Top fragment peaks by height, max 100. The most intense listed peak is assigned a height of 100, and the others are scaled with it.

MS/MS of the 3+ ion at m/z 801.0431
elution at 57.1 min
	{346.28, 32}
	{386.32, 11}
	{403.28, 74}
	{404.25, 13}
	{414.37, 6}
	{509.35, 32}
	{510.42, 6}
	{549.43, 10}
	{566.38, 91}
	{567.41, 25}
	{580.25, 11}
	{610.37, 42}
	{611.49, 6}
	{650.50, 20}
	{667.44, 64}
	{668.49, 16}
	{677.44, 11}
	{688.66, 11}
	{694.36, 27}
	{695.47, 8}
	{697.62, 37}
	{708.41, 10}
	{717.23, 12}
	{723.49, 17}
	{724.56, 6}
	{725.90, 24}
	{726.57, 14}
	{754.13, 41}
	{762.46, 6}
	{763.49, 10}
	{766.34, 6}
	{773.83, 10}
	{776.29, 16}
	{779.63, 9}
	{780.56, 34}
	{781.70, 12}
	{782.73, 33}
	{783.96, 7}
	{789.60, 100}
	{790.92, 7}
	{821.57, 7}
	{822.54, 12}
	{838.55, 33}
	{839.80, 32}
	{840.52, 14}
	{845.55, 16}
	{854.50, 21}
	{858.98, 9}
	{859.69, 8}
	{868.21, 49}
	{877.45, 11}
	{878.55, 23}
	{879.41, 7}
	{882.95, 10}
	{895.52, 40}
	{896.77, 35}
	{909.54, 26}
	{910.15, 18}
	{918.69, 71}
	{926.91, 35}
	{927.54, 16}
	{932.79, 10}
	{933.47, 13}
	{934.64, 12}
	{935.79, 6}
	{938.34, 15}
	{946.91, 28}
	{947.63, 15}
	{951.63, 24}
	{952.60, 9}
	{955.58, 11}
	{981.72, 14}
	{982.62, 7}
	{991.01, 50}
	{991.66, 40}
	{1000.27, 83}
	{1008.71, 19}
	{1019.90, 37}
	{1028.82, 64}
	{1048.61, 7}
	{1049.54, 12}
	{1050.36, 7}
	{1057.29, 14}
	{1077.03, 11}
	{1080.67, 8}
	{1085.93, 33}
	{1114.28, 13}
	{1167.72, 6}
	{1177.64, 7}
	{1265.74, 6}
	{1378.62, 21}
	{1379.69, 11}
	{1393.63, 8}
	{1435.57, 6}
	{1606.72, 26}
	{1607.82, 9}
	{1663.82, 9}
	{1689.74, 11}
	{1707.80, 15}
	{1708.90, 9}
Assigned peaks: 346.28 y3, 509.35 y4, 610.37 y5, 723.49 y6, 895.52 y7, 1008.71 y8, 677.44 y11²⁺, 414.37 b4, 708.41 b6, 822.54 b7, 1048.61 b9, 1177.64 b10, 1393.63 b12, 697.62 b12²⁺, 754.13 b13²⁺, 839.80 b14²⁺, 946.91 b16²⁺, 1028.82 b17²⁺, 1057.29 b18²⁺, 1114.28 b19²⁺, 877.45 y7-H2O, 878.55 y7-NH3, 386.32 a4, 510.42 y4 isotope, 611.49 y5 isotope, 724.56 y6 isotope, 879.41 y7-NH3 isotope
Interpretation: KPGMFFNPEESELD[+57.0215]LTYGNR
Probability correct: 0.40
Also possible: KPGMFFNPEE[+57.0215]SELDLTYGNR (0.05)
These differ only in where the modification sits.
Observed mass: 2400.107 Da

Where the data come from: The sample comes from Homo sapiens. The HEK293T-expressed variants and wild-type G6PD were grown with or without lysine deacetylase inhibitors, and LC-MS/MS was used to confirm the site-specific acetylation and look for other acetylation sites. Sample details: genotype: G6PD site-specific acetyl-lysine K89; extract: in-gel trypsin digest of G6PD band. Proteolysis was carried out with trypsin. MS instrument: LTQ Orbitrap | fragmentation: CID. Fragment m/z values are accurate only to about 0.5.